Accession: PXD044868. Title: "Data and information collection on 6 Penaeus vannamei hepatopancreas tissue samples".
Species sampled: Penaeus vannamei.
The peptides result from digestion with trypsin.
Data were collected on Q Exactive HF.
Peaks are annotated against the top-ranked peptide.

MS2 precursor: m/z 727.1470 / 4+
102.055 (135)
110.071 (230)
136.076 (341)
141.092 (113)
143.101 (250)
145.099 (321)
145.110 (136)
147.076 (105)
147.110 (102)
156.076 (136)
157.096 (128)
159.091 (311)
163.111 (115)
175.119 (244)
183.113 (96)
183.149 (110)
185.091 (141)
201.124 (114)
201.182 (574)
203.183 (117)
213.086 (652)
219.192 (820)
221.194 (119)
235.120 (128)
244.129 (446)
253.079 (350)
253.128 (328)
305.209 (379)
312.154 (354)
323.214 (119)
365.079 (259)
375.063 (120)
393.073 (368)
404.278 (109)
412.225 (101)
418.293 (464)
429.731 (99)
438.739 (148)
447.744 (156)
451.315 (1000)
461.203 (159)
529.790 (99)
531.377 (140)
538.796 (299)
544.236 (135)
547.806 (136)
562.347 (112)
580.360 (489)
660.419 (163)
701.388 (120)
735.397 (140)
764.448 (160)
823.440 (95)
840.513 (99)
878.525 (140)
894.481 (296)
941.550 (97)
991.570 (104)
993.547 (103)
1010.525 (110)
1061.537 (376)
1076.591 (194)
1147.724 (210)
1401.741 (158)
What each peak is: y1 at 451.315 | y2 at 580.360 | intact tag at 305.209 | int VPD at 312.154 | b8-H2O^2 at 538.796 | b6 at 894.481 | b8-H2O at 1076.591 | int PSFE at 461.203 | y9 at 1401.741 | b6^2 at 447.744 | b6-H2O^2 at 438.739 | b8^2 at 547.806 | imm E at 102.055 | y9^2 at 701.388 | y2-H2O at 562.347 | b7 at 993.547 | b5^2 at 412.225 | y4 at 840.513 | y5 at 941.550 | b5 at 823.440
Top hit: K[iTRAQ8plex]SSESAVTVPDVPSFETLFEK[iTRAQ8plex], uncertain; [iTRAQ8plex]-KSSESAVTVPDVPSFETLFEK[iTRAQ8plex], outside chance
Precursor neutral mass: 2904.559 Da